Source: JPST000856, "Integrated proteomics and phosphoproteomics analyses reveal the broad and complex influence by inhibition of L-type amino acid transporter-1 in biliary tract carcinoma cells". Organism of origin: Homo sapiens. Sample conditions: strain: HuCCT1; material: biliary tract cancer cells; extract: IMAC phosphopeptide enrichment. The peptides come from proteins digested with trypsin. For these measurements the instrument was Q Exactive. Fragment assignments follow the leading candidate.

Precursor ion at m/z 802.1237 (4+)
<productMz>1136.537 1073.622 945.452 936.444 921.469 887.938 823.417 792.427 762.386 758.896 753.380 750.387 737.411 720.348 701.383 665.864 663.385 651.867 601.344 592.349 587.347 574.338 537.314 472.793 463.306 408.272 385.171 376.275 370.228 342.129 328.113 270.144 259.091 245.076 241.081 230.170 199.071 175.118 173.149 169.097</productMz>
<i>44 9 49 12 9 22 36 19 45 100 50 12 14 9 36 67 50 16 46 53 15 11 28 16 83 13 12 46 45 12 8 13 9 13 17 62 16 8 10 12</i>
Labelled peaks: 376.275 y1, 463.306 y2, 592.349 y3, 663.385 y4, 792.427 y5, 921.469 y6, 408.272 b3++, 472.793 b4++, 1073.622 b5, 537.314 b5++, 601.344 b6++, 665.864 b7++, 701.383 b8++, 758.896 b9++, 823.417 b10++, 887.938 b11++, 945.452 b12++, 574.338 y3-H2O, 750.387 b9-NH3++, 936.444 b12-H2O++, 241.081 internal EE-H2O, 245.076 internal DE, 259.091 internal EE, 230.170 intact tag
Candidate sequences:
1. (tmt)-K(tmt)VEEEQEADEEDVS(ph)EEEAESK(tmt), almost certain
Elemental formula: C121[13C]12H213N27[15N]3O58P; Calculated monoisotopic mass: 3204.4691 Da; Precursor mass error: -1.1 ppm; Bonds covered: 16 of 20; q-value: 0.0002; Protein match: Thioredoxin-related transmembrane protein 1 (TMX1, Q9H3N1); Residues: 234-254; Protein's organism: Homo sapiens; Order not shown by the fragments: K1-E3, V13-E15